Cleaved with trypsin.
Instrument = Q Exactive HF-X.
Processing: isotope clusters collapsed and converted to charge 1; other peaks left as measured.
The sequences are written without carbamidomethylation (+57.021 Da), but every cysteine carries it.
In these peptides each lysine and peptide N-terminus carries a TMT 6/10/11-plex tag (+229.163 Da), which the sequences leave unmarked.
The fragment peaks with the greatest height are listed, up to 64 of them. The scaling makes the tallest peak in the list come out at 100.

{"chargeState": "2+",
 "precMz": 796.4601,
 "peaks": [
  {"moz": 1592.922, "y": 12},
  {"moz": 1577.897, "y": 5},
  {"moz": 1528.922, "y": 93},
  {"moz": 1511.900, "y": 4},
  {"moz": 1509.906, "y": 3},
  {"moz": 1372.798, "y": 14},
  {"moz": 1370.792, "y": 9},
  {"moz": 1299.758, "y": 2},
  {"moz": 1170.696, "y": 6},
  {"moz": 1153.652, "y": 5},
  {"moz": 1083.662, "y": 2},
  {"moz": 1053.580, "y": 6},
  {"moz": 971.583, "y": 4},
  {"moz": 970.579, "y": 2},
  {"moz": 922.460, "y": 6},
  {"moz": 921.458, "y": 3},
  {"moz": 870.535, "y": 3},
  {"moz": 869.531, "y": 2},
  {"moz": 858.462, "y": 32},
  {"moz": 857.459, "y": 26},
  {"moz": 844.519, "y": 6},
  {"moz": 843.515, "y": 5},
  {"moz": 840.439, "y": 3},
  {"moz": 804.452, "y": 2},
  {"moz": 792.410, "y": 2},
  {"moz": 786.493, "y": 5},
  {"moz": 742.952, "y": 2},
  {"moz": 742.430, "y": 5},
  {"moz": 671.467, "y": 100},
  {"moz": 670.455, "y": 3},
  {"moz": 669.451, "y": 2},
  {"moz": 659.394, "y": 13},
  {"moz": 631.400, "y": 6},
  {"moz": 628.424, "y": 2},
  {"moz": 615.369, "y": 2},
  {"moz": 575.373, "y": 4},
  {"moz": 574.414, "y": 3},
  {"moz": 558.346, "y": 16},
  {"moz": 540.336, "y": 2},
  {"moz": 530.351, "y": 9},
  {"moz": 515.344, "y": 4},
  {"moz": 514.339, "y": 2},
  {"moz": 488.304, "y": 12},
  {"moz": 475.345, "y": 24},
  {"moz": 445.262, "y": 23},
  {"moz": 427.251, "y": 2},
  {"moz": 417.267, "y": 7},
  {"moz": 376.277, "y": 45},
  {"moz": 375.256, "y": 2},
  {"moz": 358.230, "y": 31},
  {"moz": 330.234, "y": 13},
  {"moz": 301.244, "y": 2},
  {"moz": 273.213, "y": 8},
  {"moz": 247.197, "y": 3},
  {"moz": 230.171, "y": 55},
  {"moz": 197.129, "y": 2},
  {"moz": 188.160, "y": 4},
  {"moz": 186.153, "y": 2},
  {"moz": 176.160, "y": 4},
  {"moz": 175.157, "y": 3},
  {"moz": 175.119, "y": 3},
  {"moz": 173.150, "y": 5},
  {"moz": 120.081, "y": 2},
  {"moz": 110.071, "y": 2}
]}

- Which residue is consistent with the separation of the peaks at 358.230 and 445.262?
  That is a gap of 87.032, so it matches serine (S) (residue mass 87.032).

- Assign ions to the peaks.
  376.277: y1; 475.345: y2; 574.414: y3; 671.467: y4; 786.493: y5; 358.230: b1; 445.262: b2; 558.346: b3; 659.394: b4; 921.458: b6; 869.531: y6-CH4SO; 970.579: y7-CH4SO; 1083.662: y8-CH4SO; 1170.696: y9-CH4SO; 427.251: b2-H2O; 540.336: b3-H2O; 742.430: b5-CH4SO; 857.459: b6-CH4SO; 1053.580: b8-CH4SO; 330.234: a1; 417.267: a2; 530.351: a3; 631.400: a4; 197.129: int. PV; 230.171: tag ion

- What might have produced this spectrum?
  QSLTM(+15.99)DPVVK [99%]

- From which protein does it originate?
  Heat shock 70 kDa protein 4 (HSPA4, P34932), residues 755 to 764.

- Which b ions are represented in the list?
  b1, b2, b3, b4 and b6.